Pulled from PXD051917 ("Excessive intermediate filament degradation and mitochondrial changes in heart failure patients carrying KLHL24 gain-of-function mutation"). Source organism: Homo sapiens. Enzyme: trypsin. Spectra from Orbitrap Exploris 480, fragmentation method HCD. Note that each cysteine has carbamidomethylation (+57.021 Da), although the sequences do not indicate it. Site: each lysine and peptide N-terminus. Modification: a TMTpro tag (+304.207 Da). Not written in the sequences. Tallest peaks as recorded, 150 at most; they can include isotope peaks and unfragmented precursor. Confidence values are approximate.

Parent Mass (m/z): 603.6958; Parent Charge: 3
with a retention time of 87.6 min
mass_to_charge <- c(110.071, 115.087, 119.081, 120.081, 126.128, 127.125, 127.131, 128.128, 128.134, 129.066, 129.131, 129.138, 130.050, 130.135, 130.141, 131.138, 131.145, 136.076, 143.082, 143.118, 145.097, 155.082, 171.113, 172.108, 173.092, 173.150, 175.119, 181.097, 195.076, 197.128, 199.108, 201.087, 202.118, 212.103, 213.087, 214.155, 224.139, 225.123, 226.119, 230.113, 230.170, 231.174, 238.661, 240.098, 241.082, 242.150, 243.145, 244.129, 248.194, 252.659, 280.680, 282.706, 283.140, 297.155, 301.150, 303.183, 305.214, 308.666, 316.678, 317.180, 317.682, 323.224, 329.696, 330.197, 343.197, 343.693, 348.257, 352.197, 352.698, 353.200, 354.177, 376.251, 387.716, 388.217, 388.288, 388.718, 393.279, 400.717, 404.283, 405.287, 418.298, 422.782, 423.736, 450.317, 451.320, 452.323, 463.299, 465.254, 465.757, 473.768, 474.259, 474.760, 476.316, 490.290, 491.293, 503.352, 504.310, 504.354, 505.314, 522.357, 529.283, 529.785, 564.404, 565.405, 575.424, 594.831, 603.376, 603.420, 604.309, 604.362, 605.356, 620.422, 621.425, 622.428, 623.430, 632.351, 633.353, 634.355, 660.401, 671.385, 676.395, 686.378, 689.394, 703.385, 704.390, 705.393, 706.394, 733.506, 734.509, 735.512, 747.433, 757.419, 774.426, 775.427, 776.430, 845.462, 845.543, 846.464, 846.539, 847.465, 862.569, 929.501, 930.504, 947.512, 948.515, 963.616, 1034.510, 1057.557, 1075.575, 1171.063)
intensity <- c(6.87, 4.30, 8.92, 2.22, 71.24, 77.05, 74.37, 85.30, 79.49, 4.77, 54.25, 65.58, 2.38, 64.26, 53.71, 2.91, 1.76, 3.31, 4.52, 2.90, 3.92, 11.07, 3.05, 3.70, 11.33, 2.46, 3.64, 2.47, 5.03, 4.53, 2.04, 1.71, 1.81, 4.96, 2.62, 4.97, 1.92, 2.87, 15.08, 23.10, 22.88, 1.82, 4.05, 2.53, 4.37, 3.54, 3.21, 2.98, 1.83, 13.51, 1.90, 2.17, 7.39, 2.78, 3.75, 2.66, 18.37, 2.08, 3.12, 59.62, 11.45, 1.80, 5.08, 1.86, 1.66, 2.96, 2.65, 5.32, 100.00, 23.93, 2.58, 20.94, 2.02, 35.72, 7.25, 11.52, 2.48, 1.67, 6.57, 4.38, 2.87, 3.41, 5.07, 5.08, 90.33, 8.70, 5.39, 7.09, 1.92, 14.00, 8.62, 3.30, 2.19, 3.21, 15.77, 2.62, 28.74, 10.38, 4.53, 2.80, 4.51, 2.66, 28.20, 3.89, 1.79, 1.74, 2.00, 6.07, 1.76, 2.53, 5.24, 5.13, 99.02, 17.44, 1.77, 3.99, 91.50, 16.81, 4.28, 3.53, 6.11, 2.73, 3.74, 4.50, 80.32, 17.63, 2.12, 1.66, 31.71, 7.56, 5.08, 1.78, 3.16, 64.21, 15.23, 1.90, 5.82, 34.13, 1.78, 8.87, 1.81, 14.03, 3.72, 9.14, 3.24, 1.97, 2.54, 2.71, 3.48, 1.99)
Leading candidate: AQEAAATQLGLK (very high)
Modified residues: only the fixed ones; Calculated monoisotopic mass: 1808.0653 Da; Mass error: +0.2 ppm; Backbone bonds with an ion: 11 of 11; From protein: Protoporphyrinogen oxidase (PPOX, P50336); Location: 393-404; Precursor neutral mass: 1808.066 Da
Fragment matches: 115.087 int(AA-CO); 126.128 reporter ion; 127.125 reporter ion; 127.131 reporter ion; 128.128 reporter ion; 128.134 reporter ion; 129.131 reporter ion; 129.138 reporter ion; 130.135 reporter ion; 130.141 reporter ion; 131.138 reporter ion; 131.145 reporter ion; 143.082 int(AA); 143.118 int(LG-CO); 145.097 int(AT-CO); 155.082 int(AT-H2O); 171.113 int(LG); 173.092 int(AT); 201.087 int(EA); 202.118 int(TQ-CO); 212.103 int(TQ-H2O); 214.155 int(QL-CO); 226.119 int(AAT-H2O); 230.113 int(TQ); 242.150 int(QL); 244.129 int(AAT); 282.706 y2(2+); 283.140 int(ATQ-H2O); 301.150 int(ATQ); 305.214 cleaved tag; 343.197 int(TQL); 348.257 a1; 376.251 b1; 451.320 y1; 452.323 y1+i; 476.316 a2; 504.310 b2; 505.314 b2+i; 564.404 y2; 565.405 y2+i; 605.356 a3; 621.425 y3; 622.428 y3+i; 623.430 y3+2i; 633.353 b3; 634.355 b3+i; 676.395 a4; 686.378 b4-H2O; 704.390 b4; 705.393 b4+i; 706.394 b4+2i; 734.509 y4; 735.512 y4+i; 747.433 a5; 757.419 b5-H2O; 775.427 b5; 776.430 b5+i; 845.543 y5-NH3; 846.464 b6; 846.539 y5-NH3+i; 847.465 b6+i; 862.569 y5; 929.501 b7-H2O; 930.504 b7-H2O+i; 947.512 b7; 948.515 b7+i; 963.616 y6; 1057.557 b8-H2O; 1075.575 b8